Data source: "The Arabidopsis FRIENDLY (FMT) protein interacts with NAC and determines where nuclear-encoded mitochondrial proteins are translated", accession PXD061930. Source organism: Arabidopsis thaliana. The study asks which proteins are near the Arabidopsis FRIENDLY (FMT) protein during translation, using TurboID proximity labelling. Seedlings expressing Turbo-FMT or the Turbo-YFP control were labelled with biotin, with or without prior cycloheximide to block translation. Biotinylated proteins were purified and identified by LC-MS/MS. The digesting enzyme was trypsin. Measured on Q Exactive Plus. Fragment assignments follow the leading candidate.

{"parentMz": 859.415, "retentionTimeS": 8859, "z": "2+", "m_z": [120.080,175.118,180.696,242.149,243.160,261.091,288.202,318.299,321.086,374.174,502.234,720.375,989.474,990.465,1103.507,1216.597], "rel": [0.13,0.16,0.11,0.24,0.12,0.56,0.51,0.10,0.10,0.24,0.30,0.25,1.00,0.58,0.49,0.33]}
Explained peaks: 175.118 [y1 +R], 288.202 [y2 +I], 720.375 [y6], 989.474 [y9 +PGD], 1103.507 [y10 +N], 1216.597 [y11 +L], 261.091 [b2 +ME], 374.174 [b3 +L], 502.234 [b4 +Q], 242.149 [internal LQ]
ID: MELQLNPGDSVMDIR
Match confidence: near certain, 99%
Modified residues: none; Bond coverage: 8 of 14; Residues the ladder does not order: M1-E2, P7-D9, S10-D13